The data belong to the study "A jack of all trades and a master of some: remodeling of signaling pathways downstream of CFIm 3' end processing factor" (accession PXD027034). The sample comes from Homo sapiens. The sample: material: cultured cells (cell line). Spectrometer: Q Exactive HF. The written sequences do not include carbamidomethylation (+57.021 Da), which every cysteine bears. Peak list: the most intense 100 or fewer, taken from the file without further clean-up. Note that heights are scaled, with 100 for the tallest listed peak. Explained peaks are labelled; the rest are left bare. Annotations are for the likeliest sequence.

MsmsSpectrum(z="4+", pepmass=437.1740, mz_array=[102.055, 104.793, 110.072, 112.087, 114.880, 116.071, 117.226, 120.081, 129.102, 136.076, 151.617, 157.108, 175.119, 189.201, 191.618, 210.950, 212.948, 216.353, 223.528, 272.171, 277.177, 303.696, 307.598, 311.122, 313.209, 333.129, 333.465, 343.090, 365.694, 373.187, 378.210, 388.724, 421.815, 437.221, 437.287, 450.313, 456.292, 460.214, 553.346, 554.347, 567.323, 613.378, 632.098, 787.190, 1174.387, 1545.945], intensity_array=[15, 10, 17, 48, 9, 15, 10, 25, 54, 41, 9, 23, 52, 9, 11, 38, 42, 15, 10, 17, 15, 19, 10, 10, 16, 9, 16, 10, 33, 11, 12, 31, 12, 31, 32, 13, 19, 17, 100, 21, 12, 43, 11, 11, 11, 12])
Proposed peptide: no reliable match
Observed mass: 1744.667 Da